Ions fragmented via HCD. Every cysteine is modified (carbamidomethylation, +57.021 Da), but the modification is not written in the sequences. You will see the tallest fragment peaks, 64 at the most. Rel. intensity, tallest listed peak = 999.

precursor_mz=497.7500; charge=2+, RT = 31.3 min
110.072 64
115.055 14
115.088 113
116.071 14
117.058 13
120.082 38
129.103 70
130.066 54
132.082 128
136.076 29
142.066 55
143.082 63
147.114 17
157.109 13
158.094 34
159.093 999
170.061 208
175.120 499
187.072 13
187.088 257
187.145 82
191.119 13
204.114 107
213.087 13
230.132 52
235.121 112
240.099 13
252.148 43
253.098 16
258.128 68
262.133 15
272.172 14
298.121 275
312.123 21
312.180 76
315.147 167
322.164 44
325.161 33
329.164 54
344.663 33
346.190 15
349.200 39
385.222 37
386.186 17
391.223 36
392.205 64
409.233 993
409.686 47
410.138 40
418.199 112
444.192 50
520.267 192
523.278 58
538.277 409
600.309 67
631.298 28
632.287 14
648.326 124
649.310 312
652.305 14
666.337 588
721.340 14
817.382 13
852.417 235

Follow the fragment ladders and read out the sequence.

The neutral mass is 993.485 Da for the 2+ precursor at m/z 497.7500.

The y-ion series, read from the C-terminus, with a start of 19.018 (water plus a proton):
y1 175.120: +156.102 = R
y2 312.180: +137.060 = H
y3 409.233: +97.053 = P
y4 538.277: +129.044 = E
y5 666.337: +128.060 = Q
y6 852.417: +186.080 = W
Whole peptide (MH+) minus the last y ion: 142.08 = possibly A + A

b-ion ladder, read starting at the N-terminus, from a single proton (1.007):
b? 143.082: +142.075 = possibly A + A
b? 329.164: +186.082 = W

Together the steps give <gap 142.075>WQEPHR, with each open stretch written as its mass.

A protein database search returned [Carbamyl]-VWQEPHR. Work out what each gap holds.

Gap 142.075 -> [Carbamyl]-V (142.074)
The peptide's calculated mass is 993.478 Da.

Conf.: 99%
Peak assignments: 175.12 = y1; 312.18 = y2; 409.23 = y3; 538.28 = y4; 666.34 = y5; 852.42 = y6; 143.08 = b1; 329.16 = b2; 157.11 = y1-H2O; 158.09 = y1-NH3; 391.22 = y3-H2O; 392.21 = y3-NH3; 520.27 = y4-H2O; 648.33 = y5-H2O; 649.31 = y5-NH3; 325.16 = y5-NH3²⁺; 418.20 = y6-NH3²⁺; 115.09 = a1; 235.12 = internal PH; 315.15 = internal WQ; 444.19 = internal WQE; 110.07 = Imm-H; 159.09 = Imm-W